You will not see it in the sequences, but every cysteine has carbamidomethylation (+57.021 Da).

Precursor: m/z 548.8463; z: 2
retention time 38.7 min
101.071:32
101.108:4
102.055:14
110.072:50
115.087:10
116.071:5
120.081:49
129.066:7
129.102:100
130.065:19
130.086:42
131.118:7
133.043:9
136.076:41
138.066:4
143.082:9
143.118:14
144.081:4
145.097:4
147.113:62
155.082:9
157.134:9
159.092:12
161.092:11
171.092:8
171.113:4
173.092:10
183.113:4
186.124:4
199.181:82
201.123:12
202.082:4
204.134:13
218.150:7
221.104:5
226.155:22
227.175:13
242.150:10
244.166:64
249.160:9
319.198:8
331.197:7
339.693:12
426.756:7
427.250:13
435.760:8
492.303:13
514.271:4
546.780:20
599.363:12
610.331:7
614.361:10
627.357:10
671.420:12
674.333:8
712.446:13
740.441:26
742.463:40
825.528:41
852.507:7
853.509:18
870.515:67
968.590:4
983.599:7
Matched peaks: y1 +K (147.113), y2 +P (244.166), y6 (671.420), y7 +A (742.463), y8 +Q (870.515), y8²⁺ (435.760), y9 +L (983.599), y9²⁺ (492.303), b2 +LL (227.175), b7 (740.441), y1-H2O (129.102), y1-NH3 (130.086), y2-H2O (226.155), y8-H2O (852.507), y8-H2O²⁺ (426.756), a2 (199.181), a7 (712.446), internal AA-CO (115.087), internal AA (143.082), internal SL-H2O (183.113), internal SL (201.123), internal LQ (242.150), immonium Q (101.071), immonium K (101.108)
Proposed peptides:
- LLQAARSLPK - 99%
Modifications: none
Formula: C49H89N15O13
Error: +1.5 ppm
Explained intensity: 57%
Order not fixed by the main ion series: A5-S7

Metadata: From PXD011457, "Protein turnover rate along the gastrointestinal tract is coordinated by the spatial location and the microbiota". Biological source: Mus musculus. Sample details: fraction: SAX fraction pH 11. Digest: trypsin. Frag. method: HCD.